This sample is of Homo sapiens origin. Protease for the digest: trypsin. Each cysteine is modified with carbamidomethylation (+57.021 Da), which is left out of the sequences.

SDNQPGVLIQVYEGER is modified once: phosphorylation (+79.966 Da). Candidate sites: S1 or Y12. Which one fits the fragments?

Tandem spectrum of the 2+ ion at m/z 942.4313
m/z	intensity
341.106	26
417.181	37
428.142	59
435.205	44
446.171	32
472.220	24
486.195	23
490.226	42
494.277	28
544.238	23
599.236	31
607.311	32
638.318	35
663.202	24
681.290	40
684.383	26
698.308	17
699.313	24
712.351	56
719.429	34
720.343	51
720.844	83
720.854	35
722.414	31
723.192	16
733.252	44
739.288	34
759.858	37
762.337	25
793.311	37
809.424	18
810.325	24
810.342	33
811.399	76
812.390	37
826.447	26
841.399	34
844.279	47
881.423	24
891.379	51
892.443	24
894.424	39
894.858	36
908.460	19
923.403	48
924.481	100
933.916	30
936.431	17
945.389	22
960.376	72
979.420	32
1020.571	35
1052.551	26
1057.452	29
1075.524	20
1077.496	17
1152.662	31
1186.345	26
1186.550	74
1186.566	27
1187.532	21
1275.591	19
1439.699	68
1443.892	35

Y12, not S1, is consistent with b8 at 811.399, b9 at 924.481 and y9 at 1186.550. Site = Y12; peptide = SDNQPGVLIQVY[+79.9663]EGER.

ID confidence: 99%
Peaks accounted for:
  428.142 b4-NH3
  472.220 y4-H2O
  490.226 y4
  599.236 b6
  681.290 b7-NH3
  698.308 b7
  720.343 y12(2+)
  720.844 y12(2+)+i
  733.252 y5
  811.399 b8
  841.399 y14(2+)
  924.481 b9
  933.916 p-NH3(2+)
  960.376 y7
  1052.551 b10
  1186.550 y9
  1439.699 y12